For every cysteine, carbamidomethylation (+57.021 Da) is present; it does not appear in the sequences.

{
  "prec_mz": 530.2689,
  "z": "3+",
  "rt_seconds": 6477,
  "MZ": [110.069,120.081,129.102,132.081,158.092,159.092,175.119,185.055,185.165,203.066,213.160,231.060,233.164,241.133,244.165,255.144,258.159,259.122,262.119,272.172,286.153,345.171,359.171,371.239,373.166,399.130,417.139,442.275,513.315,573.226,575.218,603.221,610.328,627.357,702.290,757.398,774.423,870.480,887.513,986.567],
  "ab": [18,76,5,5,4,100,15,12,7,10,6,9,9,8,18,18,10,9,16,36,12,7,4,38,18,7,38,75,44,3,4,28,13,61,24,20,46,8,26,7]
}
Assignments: 120.08 immonium F | 158.09 y1-17 | 159.09 immonium W | 175.12 y1 | 185.17 internal VI-28 | 203.07 a2 | 213.16 internal VI | 231.06 b2 | 255.14 y2-17 | 258.16 internal WV-28 | 262.12 internal FN | 272.17 y2 | 286.15 internal WV | 345.17 internal WW-28 | 371.24 y3 | 373.17 internal WW | 399.13 b3-18 | 417.14 b3 | 442.28 y4 | 513.32 y5 | 603.22 b4 | 610.33 y6-17 | 627.36 y6 | 702.29 b5 | 757.40 y7-17 | 774.42 y7 | 870.48 y8-17 | 887.51 y8 | 986.57 y9
Possible identities: {"DDWWVIFNAAVPR": "99%"}
Modifications: none
Precursor error: +0.9 ppm
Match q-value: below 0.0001
Protein match: Transcriptional repressor Tup1 N-terminal domain-containing protein (SMACR_07111, A0A8S8ZQ94)
Observed mass: 1587.785 Da
Order not shown by the fragments: none

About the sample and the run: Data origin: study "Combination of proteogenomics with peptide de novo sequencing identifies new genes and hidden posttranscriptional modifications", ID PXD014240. The biological source of the sample is Sordaria macrospora. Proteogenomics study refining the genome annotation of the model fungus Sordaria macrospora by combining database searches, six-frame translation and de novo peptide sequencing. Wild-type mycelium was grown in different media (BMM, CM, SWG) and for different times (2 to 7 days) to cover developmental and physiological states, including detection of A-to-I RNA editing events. Recorded for this sample: strain: R19027 (wild type); genotype: wild type; genome: PRJNA391581; material: mycelium; time: 7 days; medium: BMM liquid medium; method: trypsin digestion, pH 8. Digestion: trypsin.